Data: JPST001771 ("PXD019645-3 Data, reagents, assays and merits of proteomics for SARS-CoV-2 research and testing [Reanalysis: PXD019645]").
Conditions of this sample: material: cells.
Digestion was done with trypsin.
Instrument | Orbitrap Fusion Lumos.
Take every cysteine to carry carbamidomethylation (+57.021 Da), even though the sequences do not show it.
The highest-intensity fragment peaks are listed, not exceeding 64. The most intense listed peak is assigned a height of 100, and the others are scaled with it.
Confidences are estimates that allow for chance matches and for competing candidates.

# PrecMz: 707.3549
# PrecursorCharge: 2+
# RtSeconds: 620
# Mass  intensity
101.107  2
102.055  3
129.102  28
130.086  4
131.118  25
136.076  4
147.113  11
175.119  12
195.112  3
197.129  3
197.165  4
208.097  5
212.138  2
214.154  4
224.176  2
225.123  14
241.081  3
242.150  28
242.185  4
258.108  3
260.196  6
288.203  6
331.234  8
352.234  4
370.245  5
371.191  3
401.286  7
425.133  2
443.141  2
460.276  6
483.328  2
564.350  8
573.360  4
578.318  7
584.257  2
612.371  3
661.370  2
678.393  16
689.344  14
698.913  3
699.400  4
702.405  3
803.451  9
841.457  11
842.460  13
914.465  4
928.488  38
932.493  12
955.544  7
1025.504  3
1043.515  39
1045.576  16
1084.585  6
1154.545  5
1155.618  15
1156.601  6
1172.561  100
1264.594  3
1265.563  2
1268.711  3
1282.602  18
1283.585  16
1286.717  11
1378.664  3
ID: LQEDSYNYLIR (confidence 50%); else LQEDSYNYLLR (confidence 50%)
I/L variants: identical fragment masses.
Interpreted peaks, assuming the first: {"102.055": "E immonium", "136.076": "Y immonium", "175.119": "y1", "214.154": "a2", "225.123": "b2-NH3", "242.150": "b2", "258.108": "internal QE", "288.203": "y2", "371.191": "b3", "401.286": "y3", "564.350": "y4", "661.370": "y5-NH3", "678.393": "y5", "841.457": "y6", "928.488": "y7", "1025.504": "y8-H2O", "1043.515": "y8", "1154.545": "y9-H2O", "1172.561": "y9", "1282.602": "y10-H2O", "1283.585": "y10-NH3"}